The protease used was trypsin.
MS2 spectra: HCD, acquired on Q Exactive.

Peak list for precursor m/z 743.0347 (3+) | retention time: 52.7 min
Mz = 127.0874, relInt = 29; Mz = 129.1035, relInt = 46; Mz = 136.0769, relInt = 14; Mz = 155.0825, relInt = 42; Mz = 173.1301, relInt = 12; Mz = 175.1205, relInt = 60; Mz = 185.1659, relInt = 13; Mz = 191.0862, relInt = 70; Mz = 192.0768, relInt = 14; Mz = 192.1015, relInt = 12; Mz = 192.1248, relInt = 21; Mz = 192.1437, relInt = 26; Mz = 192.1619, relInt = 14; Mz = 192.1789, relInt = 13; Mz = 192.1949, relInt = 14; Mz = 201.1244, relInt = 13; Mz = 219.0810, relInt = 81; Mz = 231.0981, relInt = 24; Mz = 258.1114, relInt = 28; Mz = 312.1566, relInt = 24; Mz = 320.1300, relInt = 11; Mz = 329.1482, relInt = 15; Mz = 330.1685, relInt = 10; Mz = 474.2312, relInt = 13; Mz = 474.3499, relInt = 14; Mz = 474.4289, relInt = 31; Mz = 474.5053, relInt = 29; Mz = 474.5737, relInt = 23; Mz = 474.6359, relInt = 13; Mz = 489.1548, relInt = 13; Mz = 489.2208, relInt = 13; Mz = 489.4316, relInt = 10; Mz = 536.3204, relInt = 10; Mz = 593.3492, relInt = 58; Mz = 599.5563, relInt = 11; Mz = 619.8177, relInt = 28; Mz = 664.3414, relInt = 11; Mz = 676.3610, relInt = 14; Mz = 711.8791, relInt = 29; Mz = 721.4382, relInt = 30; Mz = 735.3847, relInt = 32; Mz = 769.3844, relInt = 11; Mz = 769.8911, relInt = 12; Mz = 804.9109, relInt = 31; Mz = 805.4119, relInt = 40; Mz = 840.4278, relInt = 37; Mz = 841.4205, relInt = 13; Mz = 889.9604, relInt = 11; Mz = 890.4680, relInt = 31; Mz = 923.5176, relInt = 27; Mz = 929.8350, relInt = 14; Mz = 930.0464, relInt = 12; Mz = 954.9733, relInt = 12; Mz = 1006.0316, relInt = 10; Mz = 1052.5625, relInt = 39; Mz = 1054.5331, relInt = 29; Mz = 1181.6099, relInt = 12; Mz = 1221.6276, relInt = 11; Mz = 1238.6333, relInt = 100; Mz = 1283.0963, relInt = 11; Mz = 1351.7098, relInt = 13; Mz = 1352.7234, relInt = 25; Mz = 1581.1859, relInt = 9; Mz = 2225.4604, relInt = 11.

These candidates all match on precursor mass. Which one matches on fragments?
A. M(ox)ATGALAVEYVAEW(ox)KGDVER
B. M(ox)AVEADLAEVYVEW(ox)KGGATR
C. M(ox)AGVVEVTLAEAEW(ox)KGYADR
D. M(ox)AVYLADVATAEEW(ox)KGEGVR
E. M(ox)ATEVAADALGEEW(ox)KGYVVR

E
Matches (b and y ions) = 3 for A, 2 for B, 3 for C, 2 for D and 18 for E.

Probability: 90%
Peak identities: Y immonium (136.0769), b_2-64 (155.0825), y_1 (175.1205), a_2 (191.0862), b_2 (219.0810), int(TE) (231.0981), int(AAD) (258.1114), int(TEV-18) (312.1566), b_3 (320.1300), int(AADA) (329.1482), int(TEV) (330.1685), y_4 (536.3204), y_5 (593.3492), y_10^2 (619.8177), y_11^2 (676.3610), y_12^2 (711.8791), y_6 (721.4382), y_13^2 (769.3844), y_13^2 M+1 (769.8911), y_14^2 (804.9109), y_14^2 M+1 (805.4119), y_15^2 (840.4278), y_16^2 (889.9604), y_7 (923.5176), y_8 (1052.5625), y_9 (1181.6099), y_10 (1238.6333), y_11 (1351.7098)